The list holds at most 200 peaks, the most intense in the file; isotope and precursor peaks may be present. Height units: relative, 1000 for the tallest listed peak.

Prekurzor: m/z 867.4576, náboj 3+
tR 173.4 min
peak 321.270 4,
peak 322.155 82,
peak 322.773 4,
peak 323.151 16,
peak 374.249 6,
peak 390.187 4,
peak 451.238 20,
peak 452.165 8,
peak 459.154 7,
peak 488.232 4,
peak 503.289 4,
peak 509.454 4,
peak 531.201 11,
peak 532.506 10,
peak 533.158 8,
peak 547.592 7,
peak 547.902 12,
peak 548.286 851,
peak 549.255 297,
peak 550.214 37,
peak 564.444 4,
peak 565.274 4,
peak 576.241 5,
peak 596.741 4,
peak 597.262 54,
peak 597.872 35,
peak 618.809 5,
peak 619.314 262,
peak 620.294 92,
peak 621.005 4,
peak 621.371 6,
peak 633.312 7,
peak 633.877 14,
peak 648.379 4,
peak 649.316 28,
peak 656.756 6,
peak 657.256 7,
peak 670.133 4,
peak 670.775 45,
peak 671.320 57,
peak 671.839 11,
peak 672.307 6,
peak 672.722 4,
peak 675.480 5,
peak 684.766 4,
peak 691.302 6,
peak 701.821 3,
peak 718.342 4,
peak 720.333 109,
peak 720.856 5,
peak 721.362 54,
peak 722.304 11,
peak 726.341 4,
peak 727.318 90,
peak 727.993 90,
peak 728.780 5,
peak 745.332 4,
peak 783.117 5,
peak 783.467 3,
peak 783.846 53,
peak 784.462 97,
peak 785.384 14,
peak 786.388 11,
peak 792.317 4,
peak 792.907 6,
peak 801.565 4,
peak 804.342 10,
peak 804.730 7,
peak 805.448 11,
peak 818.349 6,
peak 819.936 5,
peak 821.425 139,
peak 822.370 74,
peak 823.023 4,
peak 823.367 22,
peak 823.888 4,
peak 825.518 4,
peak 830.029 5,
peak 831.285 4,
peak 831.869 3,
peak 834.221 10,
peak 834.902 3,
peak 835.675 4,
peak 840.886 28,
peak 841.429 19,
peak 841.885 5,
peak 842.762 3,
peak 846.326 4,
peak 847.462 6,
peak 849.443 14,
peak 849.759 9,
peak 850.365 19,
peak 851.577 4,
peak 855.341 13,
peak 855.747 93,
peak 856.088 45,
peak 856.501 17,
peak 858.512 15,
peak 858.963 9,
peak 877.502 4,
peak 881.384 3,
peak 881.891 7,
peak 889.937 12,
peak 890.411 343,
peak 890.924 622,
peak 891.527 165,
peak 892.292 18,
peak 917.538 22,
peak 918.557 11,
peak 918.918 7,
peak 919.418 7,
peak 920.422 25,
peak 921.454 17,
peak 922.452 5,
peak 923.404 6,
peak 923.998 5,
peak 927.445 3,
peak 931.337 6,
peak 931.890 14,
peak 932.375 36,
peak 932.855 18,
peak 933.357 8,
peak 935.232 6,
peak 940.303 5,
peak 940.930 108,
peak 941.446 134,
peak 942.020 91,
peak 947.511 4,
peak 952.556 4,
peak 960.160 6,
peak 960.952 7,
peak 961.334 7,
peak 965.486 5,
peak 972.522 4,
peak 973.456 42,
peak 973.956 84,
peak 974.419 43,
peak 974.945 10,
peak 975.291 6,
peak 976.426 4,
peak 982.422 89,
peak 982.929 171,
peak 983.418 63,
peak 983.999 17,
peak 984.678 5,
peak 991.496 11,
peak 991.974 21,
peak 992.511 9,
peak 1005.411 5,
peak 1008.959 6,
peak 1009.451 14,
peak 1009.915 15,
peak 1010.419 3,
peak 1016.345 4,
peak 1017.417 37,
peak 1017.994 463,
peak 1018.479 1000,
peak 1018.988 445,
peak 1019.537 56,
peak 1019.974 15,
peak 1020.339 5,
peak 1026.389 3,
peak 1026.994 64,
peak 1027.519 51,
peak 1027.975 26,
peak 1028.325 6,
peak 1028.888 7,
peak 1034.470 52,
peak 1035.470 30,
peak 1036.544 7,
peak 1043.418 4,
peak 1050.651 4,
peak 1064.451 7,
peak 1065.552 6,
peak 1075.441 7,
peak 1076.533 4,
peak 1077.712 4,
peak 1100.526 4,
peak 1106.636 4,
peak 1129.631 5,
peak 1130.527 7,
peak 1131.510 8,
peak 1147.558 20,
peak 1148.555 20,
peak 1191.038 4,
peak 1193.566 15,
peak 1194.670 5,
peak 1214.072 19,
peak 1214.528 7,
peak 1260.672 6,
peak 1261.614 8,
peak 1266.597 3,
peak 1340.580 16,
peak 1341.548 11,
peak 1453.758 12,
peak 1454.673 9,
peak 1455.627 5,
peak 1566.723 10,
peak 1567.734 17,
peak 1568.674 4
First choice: (+304.21)-GDVDILM(+15.99)EFLLNVTTAPEFR
How sure: fairly high, 90%
Elemental formula: C111[13C]7H187N25[15N]2O36S; Precursor error: -0.7 ppm; Backbone bonds with an ion: 8 of 19; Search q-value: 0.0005; Protein: Cytochrome b-c1 complex subunit 2, mitochondrial (UQCRC2, P22695); Residues whose order the peaks leave open: G1-L6, M7-E8, L11-V13, E18-R20
Fragment annotation:
m/z 451.24: y3
m/z 548.29: y4
m/z 619.31: y5
m/z 821.43: y7
m/z 889.94: y15-H2O²⁺
m/z 917.54: b6
m/z 918.56: b6+i
m/z 1129.63: y10-H2O
m/z 1193.57: b8
m/z 1260.67: y11
m/z 1453.76: b10

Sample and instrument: Sample origin: Homo sapiens. Experimental condition: strain: Ramos; material: cells; extract: streptavidin enrichment of probe-labelled proteins (protein-directed ABPP); method: TMT multiplex, MS3, Orbitrap; multiplexed conditions: DMSO or competitors FWG-1A, FWG-1B, FWG-2A, FWG-2B (50 µM, 3 h) followed by alkyne probes FWG-3A, FWG-3B, FWG-4A, FWG-4B (10 µM, 1 h); fraction: 09. The digesting enzyme was trypsin. Note that fragmentation was by CID.